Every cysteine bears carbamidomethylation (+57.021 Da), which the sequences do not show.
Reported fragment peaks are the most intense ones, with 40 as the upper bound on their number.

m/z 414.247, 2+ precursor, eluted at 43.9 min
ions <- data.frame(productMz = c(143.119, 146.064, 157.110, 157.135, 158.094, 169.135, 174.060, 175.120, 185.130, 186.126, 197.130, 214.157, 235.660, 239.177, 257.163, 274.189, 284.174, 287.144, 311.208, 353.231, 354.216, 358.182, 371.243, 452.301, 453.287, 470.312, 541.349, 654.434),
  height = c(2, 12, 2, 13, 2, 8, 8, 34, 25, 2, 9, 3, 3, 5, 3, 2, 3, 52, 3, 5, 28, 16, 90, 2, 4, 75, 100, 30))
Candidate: [Acetyl]-MLAVPVR
ID confidence: almost certain
Modified residues: acetylation on the N-terminus; Elemental formula: C37H66N10O9S; Protein match: Putative uncharacterized protein ZNF436-AS1 (ZNF436-AS1, Q8NC38); Precursor neutral mass: 826.479 Da; Order taken from the database: none
Assigned peaks:
a1	146.064
y1-H2O	157.110
internal LA-CO	157.135
y1-NH3	158.094
internal VP-CO	169.135
b1	174.060
y1	175.120
internal LA	185.130
internal VP	197.130
y4^2	235.660
y2-NH3	257.163
y2	274.189
b2	287.144
y3-H2O	353.231
y3-NH3	354.216
b3	358.182
y3	371.243
y4-H2O	452.301
y4-NH3	453.287
y4	470.312
y5	541.349
y6	654.434

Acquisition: The sample under study is from Homo sapiens. Peptides were produced with trypsin as the protease. Ion dissociation was performed by HCD.